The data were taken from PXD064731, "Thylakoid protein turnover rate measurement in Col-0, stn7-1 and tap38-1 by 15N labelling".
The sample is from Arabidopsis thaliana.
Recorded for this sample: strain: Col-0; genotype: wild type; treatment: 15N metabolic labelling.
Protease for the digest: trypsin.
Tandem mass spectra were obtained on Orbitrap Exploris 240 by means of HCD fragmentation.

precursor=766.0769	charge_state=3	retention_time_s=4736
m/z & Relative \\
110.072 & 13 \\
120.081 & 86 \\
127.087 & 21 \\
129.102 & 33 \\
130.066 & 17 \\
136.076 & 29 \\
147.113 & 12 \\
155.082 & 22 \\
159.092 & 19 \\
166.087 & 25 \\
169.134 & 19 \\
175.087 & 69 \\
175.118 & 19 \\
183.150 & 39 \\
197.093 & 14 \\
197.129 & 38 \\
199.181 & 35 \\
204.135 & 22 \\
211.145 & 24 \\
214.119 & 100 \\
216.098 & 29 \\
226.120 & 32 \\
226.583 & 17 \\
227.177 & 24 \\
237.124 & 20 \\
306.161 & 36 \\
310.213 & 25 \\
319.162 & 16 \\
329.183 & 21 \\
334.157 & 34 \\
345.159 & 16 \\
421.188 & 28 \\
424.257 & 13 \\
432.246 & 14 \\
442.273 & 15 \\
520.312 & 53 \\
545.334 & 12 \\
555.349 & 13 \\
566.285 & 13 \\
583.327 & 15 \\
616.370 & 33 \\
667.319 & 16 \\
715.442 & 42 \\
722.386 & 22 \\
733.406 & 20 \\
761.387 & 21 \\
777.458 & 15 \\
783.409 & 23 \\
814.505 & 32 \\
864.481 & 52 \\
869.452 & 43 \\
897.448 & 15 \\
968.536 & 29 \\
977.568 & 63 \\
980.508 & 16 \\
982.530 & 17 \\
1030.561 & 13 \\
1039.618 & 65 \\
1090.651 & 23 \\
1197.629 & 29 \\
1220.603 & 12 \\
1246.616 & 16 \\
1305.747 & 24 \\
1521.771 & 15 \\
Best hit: VNM(+15.99)PPGAFIAENPQVVALLDGK
Confidence: 85%
Alternatives: VNMPP(+15.99)GAFIAENPQVVALLDGK - 15%
The peaks do not settle the modification site.
Monoisotopic mass: 2295.1933 Da
Mass error: +6.8 ppm
Share of listed intensity explained: 35%
Cleavages seen: 11 of 21
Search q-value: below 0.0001
Order not fixed by the main ion series: V1-N2, P4-N12, P13-Q14
Fragment matches, assuming the first: {"147.113": "y_1+", "204.135": "y_2+", "319.162": "y_3+", "432.246": "y_4+", "545.334": "y_5+", "616.370": "y_6+", "715.442": "y_7+", "814.505": "y_8+", "1039.618": "y_10+", "520.312": "y_10++", "968.536": "y_19++", "214.119": "b_2+", "129.102": "y_1-H2O+", "197.093": "b_2-NH3+", "226.120": "int(PGA)", "424.257": "int(PQVV)", "583.327": "int(PPGAFI)", "120.081": "imm F"}